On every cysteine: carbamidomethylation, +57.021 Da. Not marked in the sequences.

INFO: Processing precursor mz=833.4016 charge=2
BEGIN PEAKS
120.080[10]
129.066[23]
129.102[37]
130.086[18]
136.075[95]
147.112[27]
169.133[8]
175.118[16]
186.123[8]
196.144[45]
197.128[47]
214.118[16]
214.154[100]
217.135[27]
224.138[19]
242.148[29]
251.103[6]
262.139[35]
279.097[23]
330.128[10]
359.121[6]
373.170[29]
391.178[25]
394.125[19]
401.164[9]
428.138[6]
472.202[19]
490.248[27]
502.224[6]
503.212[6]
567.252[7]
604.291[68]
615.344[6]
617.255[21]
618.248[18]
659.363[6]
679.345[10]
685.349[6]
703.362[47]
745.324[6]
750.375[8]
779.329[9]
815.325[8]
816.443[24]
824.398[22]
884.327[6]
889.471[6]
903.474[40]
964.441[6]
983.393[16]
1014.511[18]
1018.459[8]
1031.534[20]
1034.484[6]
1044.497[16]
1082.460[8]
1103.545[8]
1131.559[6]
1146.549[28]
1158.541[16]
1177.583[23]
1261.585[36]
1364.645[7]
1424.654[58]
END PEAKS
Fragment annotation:
- y(1), 147.112
- y(2), 262.139
- y(3), 391.178
- y(4), 490.248
- y(5), 604.291
- y(6), 703.362
- y(7), 816.443
- y(8), 903.474
- y(9), 1031.534
- y(10), 1146.549
- y(11), 1261.585
- y(12), 1424.654
- b(2), 242.148
- y(1)-H2O, 129.102
- y(1)-NH3, 130.086
- y(3)-H2O, 373.170
- y(6)-H2O, 685.349
- y(9)-NH3, 1014.511
- b(2)-H2O, 224.138
- b(4)-H2O, 502.224
- b(4)-NH3, 503.212
- b(5)-H2O, 617.255
- b(9)-H2O, 1044.497
- b(10)-H2O, 1158.541
- a(2), 214.154
- precursor-H2O^2, 824.398
- internal VN-CO, 186.123
- internal VN, 214.118
- internal YD-CO, 251.103
- internal YD, 279.097
- internal DDQ, 359.121
- internal YDD, 394.125
- Y immonium, 136.075
Proposed peptides:
1. QIYDDQSLVNVEDK [99%]
Modifications: none
Monoisotopic mass: 1664.7893 Da
Share of listed intensity explained: 71%
Bond coverage: 12 of 13
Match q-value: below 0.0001
Measured neutral mass: 1664.789 Da
Residues whose order the peaks leave open: Q1-I2

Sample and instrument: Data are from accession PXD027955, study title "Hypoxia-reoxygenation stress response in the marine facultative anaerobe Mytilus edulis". Sample organism: Mytilus edulis. Sample details: material: digestive gland mitochondria; extract: phosphoprotein enrichment; treatment: normoxic control. The peptides come from proteins digested with trypsin. The peptides were measured on Q Exactive.